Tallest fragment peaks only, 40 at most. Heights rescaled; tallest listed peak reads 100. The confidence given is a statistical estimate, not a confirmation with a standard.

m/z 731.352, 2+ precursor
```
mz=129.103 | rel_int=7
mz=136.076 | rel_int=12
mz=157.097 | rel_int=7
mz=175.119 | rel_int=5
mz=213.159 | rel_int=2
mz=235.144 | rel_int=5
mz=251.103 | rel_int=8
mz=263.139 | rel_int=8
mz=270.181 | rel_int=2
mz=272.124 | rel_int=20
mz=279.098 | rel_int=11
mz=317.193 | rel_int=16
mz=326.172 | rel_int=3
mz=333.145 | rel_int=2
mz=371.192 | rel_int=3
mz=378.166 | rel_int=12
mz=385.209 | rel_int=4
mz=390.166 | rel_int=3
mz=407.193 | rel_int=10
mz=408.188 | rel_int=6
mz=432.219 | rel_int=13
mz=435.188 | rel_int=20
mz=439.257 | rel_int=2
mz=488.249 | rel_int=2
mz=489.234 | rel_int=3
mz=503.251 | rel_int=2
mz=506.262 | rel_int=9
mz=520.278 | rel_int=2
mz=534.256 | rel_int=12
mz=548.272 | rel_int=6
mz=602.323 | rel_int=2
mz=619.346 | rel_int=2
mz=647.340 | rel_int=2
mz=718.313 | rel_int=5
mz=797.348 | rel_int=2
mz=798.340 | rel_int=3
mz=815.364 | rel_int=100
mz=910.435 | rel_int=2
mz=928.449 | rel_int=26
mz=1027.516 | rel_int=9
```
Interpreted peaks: 129.103 = a2; 136.076 = immonium Y; 157.097 = b2; 175.119 = y1; 213.159 = internal VI; 235.144 = internal YV-28; 251.103 = internal DY-28; 263.139 = internal YV; 272.124 = b3; 279.098 = internal DY; 317.193 = y3; 378.166 = internal VDY; 407.193 = a4; 408.188 = y8^2; 432.219 = y4; 435.188 = b4; 506.262 = a5; 534.256 = b5; 619.346 = a6; 647.340 = b6; 718.313 = y7; 797.348 = y8-18; 798.340 = y8-17; 815.364 = y8; 910.435 = y9-18; 928.449 = y9; 1027.516 = y10
Proposed peptides:
* GVDYVIPGNDDAAR (99%)
PTMs: none | Monoisotopic mass: 1460.6896 Da | Bonds covered: 9 of 13 | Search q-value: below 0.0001 | Species: Paracoccus denitrificans | Residues whose order the peaks leave open: G1-V2, G8-D10

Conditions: The sample material stems from Paracoccus denitrificans PD1222. Recorded for this sample: strain: PD1222; material: cells; time: mid-exponential phase; extract: SDS lysate, tryptic peptides (SP3). Digest: trypsin. Data acquired on Q Exactive.